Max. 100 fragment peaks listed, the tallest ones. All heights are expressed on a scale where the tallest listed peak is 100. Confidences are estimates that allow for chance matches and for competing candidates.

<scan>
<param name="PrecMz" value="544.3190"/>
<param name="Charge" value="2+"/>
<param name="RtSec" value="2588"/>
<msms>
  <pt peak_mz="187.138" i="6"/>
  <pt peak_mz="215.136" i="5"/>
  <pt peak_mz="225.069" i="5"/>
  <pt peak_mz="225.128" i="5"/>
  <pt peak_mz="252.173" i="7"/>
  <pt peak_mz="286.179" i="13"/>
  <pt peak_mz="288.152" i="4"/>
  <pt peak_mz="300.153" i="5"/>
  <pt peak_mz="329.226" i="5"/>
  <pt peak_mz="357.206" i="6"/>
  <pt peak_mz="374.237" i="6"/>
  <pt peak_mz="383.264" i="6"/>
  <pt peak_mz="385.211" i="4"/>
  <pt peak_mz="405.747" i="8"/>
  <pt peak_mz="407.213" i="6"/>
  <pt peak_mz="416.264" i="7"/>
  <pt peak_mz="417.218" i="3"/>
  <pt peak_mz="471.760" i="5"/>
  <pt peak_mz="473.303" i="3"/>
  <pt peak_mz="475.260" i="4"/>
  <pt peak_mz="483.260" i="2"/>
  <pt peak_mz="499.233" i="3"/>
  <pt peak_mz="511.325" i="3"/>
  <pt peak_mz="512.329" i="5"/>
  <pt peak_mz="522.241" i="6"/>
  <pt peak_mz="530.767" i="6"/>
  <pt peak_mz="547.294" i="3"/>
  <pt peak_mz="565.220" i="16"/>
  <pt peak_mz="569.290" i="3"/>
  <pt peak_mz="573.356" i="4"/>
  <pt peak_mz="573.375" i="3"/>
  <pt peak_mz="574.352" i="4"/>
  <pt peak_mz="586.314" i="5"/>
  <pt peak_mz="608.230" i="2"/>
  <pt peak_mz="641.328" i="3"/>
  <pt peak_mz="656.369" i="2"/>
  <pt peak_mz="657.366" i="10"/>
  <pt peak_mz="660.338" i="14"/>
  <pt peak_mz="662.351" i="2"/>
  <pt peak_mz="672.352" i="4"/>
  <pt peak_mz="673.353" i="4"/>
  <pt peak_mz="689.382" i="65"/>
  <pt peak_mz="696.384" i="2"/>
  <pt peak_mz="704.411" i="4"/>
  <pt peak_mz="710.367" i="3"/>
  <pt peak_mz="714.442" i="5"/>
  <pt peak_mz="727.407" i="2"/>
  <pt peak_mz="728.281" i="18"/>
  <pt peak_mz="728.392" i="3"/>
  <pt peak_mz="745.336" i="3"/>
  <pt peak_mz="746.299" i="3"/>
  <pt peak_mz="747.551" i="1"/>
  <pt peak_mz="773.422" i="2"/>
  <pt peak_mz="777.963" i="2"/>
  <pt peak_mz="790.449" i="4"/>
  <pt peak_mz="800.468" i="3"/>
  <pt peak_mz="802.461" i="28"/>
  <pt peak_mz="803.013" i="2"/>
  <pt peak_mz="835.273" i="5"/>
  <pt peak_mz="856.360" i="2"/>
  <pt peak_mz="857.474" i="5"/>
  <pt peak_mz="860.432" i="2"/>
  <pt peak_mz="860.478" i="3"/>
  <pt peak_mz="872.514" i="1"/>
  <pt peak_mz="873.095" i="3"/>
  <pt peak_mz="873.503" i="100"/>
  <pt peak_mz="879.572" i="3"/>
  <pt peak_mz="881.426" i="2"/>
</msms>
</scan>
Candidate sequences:
1) TIALN(+0.98)TVNLK: 99%
Modified residues: deamidation on N5; Chemical formula: C48H86N12O16; Precursor error: -4.6 ppm; Share of listed intensity explained: 48%; Precursor neutral mass: 1086.623 Da; Stretches of unproven order: T1-I2, N8-K10
Matched peaks: {"b2+": 215.136, "b3+": 286.179, "int(ALN(+0.98))": 300.153, "y3-NH3+": 357.206, "y3+": 374.237, "y4+": 473.303, "y5+": 574.352, "y6-NH3+": 672.352, "y6+": 689.382, "b7-H2O+": 696.384, "y7+": 802.461, "y8+": 873.503}

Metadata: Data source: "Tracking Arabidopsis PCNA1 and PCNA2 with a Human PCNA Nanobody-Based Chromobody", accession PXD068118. Origin (species): Arabidopsis thaliana. The enzyme used for digestion was trypsin. The instrument used was timsTOF Pro 2.